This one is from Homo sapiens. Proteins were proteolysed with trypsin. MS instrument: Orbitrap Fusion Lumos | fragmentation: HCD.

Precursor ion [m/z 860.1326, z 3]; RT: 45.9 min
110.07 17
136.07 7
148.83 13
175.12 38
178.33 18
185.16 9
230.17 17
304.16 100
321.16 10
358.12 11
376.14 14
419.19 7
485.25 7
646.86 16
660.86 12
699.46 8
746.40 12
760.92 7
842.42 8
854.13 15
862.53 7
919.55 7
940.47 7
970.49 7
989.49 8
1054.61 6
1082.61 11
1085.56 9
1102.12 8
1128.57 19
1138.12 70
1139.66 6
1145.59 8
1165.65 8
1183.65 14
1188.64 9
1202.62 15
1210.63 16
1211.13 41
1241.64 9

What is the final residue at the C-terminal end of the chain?
Arginine, R.

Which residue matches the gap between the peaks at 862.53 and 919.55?
The peaks are 57.02 apart, matching glycine (G) with residue mass 57.02.

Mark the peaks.
175.12 (y1 +R); 304.16 (y2 +E); 419.19 (y3 +D); 1145.59 (y10); 940.47 (y16++); 746.40 (y17+++ +K[TMT6plex]); 699.46 (b4); 862.53 (b5 +Y); 919.55 (b6 +G); 1082.61 (b7 +Y); 1183.65 (b8 +T); 660.86 (b9++ +H); 760.92 (b11++ +LS); 1138.12 (b18++); 1202.62 (b19++ +E); 970.49 (y8-NH3); 1128.57 (y10-NH3); 1241.64 (y11-NH3); 1165.65 (b8-H2O); 185.16 (a2); 1054.61 (a7); 854.13 (p-H2O+++); 110.07 (immonium H); 136.07 (immonium Y); 230.17 (intact tag)

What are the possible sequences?
IVEK[TMT6plex]YGYTHLSAGELLRDER (99%)